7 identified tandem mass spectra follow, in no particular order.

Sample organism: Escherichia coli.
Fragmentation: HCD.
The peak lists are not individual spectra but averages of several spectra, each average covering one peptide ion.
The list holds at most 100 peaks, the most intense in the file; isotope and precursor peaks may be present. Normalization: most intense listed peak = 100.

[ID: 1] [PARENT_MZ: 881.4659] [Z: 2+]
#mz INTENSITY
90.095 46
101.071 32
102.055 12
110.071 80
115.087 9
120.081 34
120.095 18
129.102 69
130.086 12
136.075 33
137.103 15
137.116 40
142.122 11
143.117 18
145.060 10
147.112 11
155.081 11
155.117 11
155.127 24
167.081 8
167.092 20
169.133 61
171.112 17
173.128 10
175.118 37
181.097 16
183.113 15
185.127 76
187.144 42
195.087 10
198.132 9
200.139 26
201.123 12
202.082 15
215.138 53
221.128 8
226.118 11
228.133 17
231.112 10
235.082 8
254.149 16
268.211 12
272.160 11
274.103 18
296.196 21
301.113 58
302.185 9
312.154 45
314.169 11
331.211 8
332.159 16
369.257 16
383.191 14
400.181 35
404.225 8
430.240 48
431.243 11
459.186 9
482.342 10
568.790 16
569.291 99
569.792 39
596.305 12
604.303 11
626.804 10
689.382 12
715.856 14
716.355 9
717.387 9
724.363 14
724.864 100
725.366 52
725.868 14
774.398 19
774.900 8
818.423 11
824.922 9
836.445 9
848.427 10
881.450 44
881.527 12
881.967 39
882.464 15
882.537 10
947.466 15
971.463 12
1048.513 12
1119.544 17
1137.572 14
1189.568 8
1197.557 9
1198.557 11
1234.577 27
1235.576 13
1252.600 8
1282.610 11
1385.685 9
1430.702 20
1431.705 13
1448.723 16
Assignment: ITVPVDATEEQVR(+10)ER(+10)
Match confidence: 99%
Share of listed intensity explained: 24%
Explained peaks:
185.13  y1+
314.17  y2+
836.45  y6+
1137.57  y9+
569.29  y9++
1252.60  y10+
626.80  y10++
774.40  y13++
824.92  y14++
215.14  b2+
296.20  b3-H2O+
187.14  a2+
312.15  internal PVD
383.19  internal PVDA
101.07  Imm-Q
102.06  Imm-E
569.79  y9++ isotope
774.90  y13++ isotope

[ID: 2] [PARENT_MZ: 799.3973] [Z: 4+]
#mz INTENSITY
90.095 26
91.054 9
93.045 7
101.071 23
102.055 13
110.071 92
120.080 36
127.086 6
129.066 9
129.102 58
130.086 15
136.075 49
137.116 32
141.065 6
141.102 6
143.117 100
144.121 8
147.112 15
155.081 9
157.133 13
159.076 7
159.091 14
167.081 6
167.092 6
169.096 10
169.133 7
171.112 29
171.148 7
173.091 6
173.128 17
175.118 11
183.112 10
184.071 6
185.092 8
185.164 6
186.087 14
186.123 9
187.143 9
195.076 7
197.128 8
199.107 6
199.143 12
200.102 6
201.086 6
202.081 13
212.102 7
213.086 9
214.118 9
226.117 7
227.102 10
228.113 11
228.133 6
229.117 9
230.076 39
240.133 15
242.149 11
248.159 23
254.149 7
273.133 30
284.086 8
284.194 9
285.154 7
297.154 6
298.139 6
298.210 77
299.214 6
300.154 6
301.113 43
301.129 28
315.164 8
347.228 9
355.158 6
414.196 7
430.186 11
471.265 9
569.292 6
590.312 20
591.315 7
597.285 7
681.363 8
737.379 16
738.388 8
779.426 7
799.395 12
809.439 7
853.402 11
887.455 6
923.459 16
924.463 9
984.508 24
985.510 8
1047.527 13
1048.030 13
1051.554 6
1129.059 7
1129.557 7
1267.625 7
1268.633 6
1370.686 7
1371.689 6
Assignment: AVNDAIAEMQK(cm)DGTLQALSEKWFGADVTK
Match confidence: 90%
Share of listed intensity explained: 36%
Explained peaks:
147.11  y1+
248.16  y2+
347.23  y3+
590.31  y6+
737.38  y7+
923.46  y8+
1051.55  y9+
1267.63  y11+
171.11  b2+
285.15  b3+
129.10  y1-H2O+
130.09  y1-NH3+
143.12  a2+
799.40  precursor++++
300.15  internal DAI
301.11  internal NDA
414.20  internal NDAI
430.19  internal QK(cm)D
101.07  Imm-Q
102.06  Imm-E
120.08  Imm-F
159.09  Imm-W
144.12  a2+ isotope
591.32  y6+ isotope
738.39  y7+ isotope
924.46  y8+ isotope
1268.63  y11+ isotope

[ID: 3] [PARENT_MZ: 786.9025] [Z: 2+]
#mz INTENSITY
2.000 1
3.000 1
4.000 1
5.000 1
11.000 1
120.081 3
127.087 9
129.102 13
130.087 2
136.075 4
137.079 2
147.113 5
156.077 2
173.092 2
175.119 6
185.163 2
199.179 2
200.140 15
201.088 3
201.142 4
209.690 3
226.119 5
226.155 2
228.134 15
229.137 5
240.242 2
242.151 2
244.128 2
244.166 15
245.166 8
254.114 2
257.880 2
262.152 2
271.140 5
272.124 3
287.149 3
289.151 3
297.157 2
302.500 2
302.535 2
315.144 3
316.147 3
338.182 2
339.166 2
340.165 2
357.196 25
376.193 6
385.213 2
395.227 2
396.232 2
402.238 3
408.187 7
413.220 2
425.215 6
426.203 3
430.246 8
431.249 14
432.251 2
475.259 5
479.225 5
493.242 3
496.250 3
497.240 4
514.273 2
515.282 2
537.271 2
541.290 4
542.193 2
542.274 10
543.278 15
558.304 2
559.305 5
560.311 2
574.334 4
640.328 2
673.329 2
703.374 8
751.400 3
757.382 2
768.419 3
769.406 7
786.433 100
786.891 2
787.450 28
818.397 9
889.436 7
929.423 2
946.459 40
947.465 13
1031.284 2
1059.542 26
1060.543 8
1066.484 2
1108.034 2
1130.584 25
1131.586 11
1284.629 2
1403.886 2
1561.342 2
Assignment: EAAK(carb)ALGADEVVNSR
Match confidence: 99%
Share of listed intensity explained: 33%
Explained peaks:
175.12  y1+
262.15  y2+
376.19  y3+
475.26  y4+
574.33  y5+
703.37  y6+
818.40  y7+
889.44  y8+
946.46  y9+
1059.54  y10+
1130.58  y11+
201.09  b2+
272.12  b3+
929.42  y9-NH3+
254.11  b3-H2O+
425.22  b4-H2O+
426.20  b4-NH3+
496.25  b5-H2O+
497.24  b5-NH3+
173.09  a2+
244.13  a3+
786.89  precursor++
242.15  internal ALG
385.21  internal AAK(carb)A
947.47  y9+ isotope
1060.54  y10+ isotope
1131.59  y11+ isotope

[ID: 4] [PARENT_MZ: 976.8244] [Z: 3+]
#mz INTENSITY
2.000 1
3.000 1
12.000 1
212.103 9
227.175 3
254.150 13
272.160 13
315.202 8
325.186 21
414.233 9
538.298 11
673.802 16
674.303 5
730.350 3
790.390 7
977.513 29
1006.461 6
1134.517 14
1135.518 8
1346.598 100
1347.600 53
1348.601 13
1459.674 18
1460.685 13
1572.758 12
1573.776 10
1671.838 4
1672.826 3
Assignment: IASAIADGVTETQVLLPDGASEHDYSLR
Match confidence: 90%
Share of listed intensity explained: 86%
Explained peaks:
538.30  y4+
790.39  y6+
1006.46  y8+
1134.52  y10+
1346.60  y12+
673.80  y12++
1459.67  y13+
730.35  y13++
1572.76  y14+
1671.84  y15+
272.16  b3+
254.15  b3-H2O+
325.19  b4-H2O+
227.18  internal LL
674.30  y12++ isotope
1135.52  y10+ isotope
1347.60  y12+ isotope
1348.60  y12+ 2nd isotope
1460.69  y13+ isotope
1573.78  y14+ isotope
1672.83  y15+ isotope

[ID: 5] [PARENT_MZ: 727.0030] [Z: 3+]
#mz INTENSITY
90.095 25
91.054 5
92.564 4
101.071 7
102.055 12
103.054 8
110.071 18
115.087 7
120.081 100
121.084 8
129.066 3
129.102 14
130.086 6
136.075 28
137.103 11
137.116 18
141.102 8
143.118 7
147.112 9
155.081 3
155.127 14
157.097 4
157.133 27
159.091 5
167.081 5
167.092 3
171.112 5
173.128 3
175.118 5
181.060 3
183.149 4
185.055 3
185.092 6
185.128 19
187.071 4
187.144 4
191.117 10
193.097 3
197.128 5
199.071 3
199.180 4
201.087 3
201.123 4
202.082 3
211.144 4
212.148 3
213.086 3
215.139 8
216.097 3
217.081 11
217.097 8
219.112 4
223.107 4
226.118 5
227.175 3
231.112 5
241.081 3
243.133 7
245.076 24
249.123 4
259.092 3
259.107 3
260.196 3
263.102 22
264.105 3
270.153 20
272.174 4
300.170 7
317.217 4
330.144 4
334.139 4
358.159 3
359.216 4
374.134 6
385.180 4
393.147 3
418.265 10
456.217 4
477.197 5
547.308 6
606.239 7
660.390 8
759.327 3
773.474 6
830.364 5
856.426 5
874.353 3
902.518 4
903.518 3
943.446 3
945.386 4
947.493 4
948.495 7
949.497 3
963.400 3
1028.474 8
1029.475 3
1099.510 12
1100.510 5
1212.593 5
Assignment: LAFDEFDELAGDR(+10)AYADDK(+8)
Match confidence: 99%
Share of listed intensity explained: 39%
Explained peaks:
155.13  y1+
270.15  y2+
385.18  y3+
456.22  y4+
856.43  y7+
1028.47  y9+
1099.51  y10+
1212.59  y11+
185.13  b2+
137.12  y1-H2O+
157.13  a2+
334.14  internal AFD
358.16  internal DEL
102.06  Imm-E
120.08  Imm-F
136.08  Imm-Y
121.08  Imm-F isotope
1029.48  y9+ isotope
1100.51  y10+ isotope

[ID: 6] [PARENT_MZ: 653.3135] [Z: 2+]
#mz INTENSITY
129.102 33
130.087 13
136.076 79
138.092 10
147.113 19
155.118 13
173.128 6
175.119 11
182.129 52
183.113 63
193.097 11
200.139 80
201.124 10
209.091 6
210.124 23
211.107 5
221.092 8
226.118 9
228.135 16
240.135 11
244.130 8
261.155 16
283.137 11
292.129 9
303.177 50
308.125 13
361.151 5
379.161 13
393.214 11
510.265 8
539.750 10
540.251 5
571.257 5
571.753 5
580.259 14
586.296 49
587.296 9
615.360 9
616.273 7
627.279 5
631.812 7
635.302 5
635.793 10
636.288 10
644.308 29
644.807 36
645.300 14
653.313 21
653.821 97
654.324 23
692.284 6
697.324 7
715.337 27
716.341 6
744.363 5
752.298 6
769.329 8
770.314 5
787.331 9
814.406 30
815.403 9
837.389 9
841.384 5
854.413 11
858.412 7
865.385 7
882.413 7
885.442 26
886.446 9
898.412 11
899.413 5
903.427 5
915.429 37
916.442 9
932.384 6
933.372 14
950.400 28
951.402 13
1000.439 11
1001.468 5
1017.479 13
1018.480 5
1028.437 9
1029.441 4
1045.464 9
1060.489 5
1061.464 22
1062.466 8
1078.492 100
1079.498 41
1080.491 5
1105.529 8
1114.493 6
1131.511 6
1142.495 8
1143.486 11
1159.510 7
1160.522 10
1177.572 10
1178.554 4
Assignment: QVYGNANLYNK with a sodium ion in place of a proton (+21.982 Da) (unlocalised)
Match confidence: 99%
Explained peaks:
283.14  y2+
744.36  y6+
858.41  y7+
915.43  y8+
1078.49  y9+
539.75  y9++
1177.57  y10+
228.14  b2+
841.38  y7-NH3+
898.41  y8-NH3+
1061.46  y9-NH3+
1160.52  y10-NH3+
210.12  b2-H2O+
211.11  b2-NH3+
616.27  b6-NH3+
200.14  a2+
644.31  precursor-H2O++
644.81  precursor-NH3++
653.31  precursor++
136.08  Imm-Y
540.25  y9++ isotope
645.30  precursor-NH3++ isotope
899.41  y8-NH3+ isotope
916.44  y8+ isotope
1062.47  y9-NH3+ isotope
1079.50  y9+ isotope
1080.49  y9+ 2nd isotope

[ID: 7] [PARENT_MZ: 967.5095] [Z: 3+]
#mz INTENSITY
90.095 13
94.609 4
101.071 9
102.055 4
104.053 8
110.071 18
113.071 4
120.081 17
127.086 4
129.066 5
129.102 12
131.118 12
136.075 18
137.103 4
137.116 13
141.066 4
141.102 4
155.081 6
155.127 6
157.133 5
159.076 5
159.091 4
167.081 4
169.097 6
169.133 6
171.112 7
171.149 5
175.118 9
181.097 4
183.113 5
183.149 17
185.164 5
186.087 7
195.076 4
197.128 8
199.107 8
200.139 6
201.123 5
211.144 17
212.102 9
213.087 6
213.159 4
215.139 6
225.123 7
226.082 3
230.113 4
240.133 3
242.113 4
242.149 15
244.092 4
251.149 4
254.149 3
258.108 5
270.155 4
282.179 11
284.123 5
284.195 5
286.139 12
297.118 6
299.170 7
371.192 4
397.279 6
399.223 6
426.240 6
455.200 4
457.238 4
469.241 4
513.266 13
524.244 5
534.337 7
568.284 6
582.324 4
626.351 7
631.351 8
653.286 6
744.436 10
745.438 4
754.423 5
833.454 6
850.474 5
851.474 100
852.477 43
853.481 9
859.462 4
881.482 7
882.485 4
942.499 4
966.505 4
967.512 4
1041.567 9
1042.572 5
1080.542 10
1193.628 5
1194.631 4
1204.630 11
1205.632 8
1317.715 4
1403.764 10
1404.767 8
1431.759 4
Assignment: LQEGQNIALVSDAGTPLINDPGYHLVR(+10)
Match confidence: 90%
Share of listed intensity explained: 42%
Explained peaks:
284.20  y2+
397.28  y3+
534.34  y4+
754.42  y6+
851.47  y7+
426.24  y7++
1080.54  y9+
1193.63  y10+
1403.76  y12+
242.15  b2+
371.19  b3+
225.12  b2-NH3+
653.29  b6-NH3+
967.51  precursor+++
212.10  internal AGT-H2O
230.11  internal AGT
244.09  internal DAG
299.17  internal NIA
455.20  internal PGYH
568.28  internal PGYHL
101.07  Imm-Q
102.06  Imm-E
110.07  Imm-H
136.08  Imm-Y
852.48  y7+ isotope
853.48  y7+ 2nd isotope
1194.63  y10+ isotope
1404.77  y12+ isotope